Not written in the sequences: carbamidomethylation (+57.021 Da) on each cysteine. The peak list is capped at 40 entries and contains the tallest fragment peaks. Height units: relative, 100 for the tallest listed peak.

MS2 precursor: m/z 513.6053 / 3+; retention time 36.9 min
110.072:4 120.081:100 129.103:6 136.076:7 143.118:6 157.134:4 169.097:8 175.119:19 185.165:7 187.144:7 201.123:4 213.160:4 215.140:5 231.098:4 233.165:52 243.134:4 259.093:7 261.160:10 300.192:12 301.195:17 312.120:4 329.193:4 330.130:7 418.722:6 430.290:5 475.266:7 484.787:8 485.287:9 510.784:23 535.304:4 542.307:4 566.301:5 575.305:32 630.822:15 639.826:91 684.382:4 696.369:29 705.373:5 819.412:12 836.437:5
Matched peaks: 120.081 F immonium, 639.826 y10++, 233.165 a2, 575.305 y9++, 696.369 y11++, 510.784 y8++, 175.119 y1, 630.822 y10-H2O++, 819.412 y6-NH3, 261.160 b2, 259.093 int. EE, 475.266 y7++, 136.076 Y immonium, 330.130 int. EEA, 418.722 y6++, 705.373 y5-NH3, 215.140 int. LE-CO, 430.290 y3, 566.301 y9-H2O++, 836.437 y6, 542.307 y4-NH3, 243.134 int. LE, 312.120 int. EEA-H2O, 231.098 int. EE-CO
Rank 1: FLEEAINYEVRR, very high
Mods: none | Precursor error: +3.4 ppm | Bonds covered: 8 of 11 | Neutral mass: 1537.794 Da

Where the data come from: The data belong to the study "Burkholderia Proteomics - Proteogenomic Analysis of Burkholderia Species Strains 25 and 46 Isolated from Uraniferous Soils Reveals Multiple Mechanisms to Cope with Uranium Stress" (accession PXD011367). Derived from Burkholderia sp. H5.7(2011). Experimental condition: strain: SRS-46; genome: SAMN08567954; material: cells; treatment: untreated (no uranium); dose: 0 µM uranium; time: 1 day; medium: 4 M medium with 0.04% yeast extract. Enzyme used for proteolysis: trypsin. The measurements were made on Q Exactive.